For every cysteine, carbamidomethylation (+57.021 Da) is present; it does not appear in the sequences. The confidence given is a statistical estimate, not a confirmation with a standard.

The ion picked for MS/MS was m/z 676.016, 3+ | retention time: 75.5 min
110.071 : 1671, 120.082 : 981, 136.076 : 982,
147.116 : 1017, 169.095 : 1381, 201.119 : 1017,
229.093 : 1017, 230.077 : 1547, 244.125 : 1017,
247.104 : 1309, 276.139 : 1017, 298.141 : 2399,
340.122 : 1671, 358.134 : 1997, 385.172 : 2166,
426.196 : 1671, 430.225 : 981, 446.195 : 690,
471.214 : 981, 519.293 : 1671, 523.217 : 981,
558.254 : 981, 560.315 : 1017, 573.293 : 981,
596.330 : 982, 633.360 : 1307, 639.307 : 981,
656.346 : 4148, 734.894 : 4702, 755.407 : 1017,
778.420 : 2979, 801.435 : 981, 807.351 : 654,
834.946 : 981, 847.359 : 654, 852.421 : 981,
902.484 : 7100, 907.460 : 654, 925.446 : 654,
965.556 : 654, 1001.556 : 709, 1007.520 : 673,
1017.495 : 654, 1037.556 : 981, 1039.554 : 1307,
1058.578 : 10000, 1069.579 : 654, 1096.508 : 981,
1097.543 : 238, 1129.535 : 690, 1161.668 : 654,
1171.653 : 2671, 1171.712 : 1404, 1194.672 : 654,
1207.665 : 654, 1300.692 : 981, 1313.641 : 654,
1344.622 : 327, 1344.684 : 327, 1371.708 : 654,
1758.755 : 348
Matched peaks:
110.071 → immonium H
120.082 → immonium F
169.095 → internal PA
230.077 → b3
298.141 → internal PAE
340.122 → b4-H2O
358.134 → b4
385.172 → internal SPAE
471.214 → b5
519.293 → y5
558.254 → b6
656.346 → y6
734.894 → y14^2
755.407 → y7
778.420 → y15^2
834.946 → y16^2
902.484 → y8
1001.556 → y9
1058.578 → y10
1171.653 → y11
1300.692 → y12
Best candidate: DGGQLSPAEIGVFVHGVTSR
Reliability: 99%
Modified residues: none; Formula: C88H140N26O29; Calculated monoisotopic mass: 2025.0280 Da; Intensity explained: 61%; Bonds covered: 12 of 19; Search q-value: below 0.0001; Measured neutral mass: 2025.026 Da; Order taken from the database: D1-G3, P7-A8, G16-R20

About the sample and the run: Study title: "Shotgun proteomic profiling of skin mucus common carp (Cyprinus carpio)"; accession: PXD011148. Material from Cyprinus carpio was analysed. Sample conditions: material: skin mucus; treatment: Ichthyophthirius multifiliis exposure by cohabitation; time: 9 days post-exposure; group: exposed 9 days. Cleaved with trypsin. MS used: TripleTOF 5600.